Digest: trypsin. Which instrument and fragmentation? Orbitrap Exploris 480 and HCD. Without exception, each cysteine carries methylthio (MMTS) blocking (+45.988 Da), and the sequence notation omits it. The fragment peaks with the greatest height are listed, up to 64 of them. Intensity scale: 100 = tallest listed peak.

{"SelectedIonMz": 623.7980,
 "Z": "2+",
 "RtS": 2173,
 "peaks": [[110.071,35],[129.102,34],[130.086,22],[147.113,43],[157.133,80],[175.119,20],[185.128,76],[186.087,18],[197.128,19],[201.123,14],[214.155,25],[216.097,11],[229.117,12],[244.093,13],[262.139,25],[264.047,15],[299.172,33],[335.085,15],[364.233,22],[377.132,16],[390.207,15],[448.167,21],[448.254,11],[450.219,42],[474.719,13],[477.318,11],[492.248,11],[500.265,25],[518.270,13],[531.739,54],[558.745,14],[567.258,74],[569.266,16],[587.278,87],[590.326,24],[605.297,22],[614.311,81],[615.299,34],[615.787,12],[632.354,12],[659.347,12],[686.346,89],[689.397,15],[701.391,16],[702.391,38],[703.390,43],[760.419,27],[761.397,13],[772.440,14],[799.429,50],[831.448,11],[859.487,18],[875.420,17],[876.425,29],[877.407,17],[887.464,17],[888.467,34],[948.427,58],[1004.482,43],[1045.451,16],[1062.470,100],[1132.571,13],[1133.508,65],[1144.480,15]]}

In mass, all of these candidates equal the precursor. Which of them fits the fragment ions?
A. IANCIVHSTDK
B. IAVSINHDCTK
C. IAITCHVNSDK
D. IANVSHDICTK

Chosen: A (IANCIVHSTDK). b and y ions matched in the spectrum: 15 for A, 6 for B, 7 for C and 9 for D.

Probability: 0.99
Fragment ions: 1062.470 [y9]; 686.346 [y6]; 587.278 [y5]; 157.133 [a2]; 185.128 [b2]; 567.258 [y10²⁺]; 1133.508 [y10]; 948.427 [y8]; 531.739 [y9²⁺]; 799.429 [y7]; 147.113 [y1]; 450.219 [y4]; 110.071 [H immonium]; 129.102 [y1-H2O]; 299.172 [b3]; 262.139 [y2]; 130.086 [y1-NH3]; 448.167 [b4]; 186.087 [internal AN]; 1045.451 [y9-NH3]; 569.266 [y5-H2O]; 377.132 [internal NCI]; 264.047 [internal NC]; 335.085 [internal ANC]; 558.745 [y10-NH3²⁺]; 474.719 [y8²⁺]